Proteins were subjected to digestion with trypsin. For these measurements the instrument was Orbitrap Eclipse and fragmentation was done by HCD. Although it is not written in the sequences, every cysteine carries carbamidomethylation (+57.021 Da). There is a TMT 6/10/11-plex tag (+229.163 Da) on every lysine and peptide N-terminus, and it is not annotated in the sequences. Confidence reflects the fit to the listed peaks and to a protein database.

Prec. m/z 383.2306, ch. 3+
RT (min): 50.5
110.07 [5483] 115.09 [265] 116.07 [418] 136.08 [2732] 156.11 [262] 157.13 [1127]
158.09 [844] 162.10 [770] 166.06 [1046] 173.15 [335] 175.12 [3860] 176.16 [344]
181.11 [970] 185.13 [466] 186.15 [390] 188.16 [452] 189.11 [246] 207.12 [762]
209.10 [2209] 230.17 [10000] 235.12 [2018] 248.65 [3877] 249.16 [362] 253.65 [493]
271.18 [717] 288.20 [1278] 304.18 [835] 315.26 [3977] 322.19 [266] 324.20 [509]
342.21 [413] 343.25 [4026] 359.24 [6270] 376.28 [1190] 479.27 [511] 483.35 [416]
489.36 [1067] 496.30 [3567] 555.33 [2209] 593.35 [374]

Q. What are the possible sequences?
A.
1. IPDPHALR, probability 99%

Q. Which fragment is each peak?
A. 175.12: y1, 288.20: y2, 359.24: y3, 496.30: y4, 248.65: y4++, 593.35: y5, 343.25: b1, 555.33: b3, 158.09: y1-NH3, 271.18: y2-NH3, 342.21: y3-NH3, 479.27: y4-NH3, 315.26: a1, 157.13: int AL-CO, 181.11: int HA-CO, 185.13: int AL, 207.12: int PH-CO, 209.10: int HA, 235.12: int PH, 322.19: int HAL, 110.07: H immonium, 230.17: whole tag